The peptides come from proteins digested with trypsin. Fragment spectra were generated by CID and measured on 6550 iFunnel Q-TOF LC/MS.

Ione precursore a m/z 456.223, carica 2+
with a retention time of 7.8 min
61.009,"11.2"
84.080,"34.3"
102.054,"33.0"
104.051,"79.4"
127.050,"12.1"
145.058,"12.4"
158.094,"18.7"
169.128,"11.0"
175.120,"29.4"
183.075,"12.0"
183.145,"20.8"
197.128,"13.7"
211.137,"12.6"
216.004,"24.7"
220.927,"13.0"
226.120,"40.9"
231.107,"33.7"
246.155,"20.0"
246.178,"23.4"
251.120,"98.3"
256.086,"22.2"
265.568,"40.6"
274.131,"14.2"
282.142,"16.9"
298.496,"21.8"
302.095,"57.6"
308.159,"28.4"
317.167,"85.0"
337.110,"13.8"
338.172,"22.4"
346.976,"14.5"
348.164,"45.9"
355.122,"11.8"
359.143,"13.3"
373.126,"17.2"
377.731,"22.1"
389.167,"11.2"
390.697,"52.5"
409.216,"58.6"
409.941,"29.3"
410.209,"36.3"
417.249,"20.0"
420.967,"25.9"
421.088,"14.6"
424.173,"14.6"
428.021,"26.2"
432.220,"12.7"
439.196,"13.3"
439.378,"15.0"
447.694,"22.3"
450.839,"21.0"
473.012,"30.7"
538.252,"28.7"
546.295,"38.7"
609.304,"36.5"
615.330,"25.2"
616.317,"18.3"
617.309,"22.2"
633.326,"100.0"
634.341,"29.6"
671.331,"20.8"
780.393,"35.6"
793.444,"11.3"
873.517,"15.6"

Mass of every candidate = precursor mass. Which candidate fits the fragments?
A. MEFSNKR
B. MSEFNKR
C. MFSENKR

MFSENKR, candidate C.

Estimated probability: 98%
Labelled peaks: y5 at 633.326 | a2 at 251.120 | y5^2+ at 317.167 | immonium M at 104.051 | y6^2+ at 390.697 | y4 at 546.295 | y6 at 780.393 | immonium K-NH3 at 84.080 | immonium E at 102.054 | y1 at 175.120 | y5-H2O^2+ at 308.159 | y3 at 417.249 | y1-NH3 at 158.094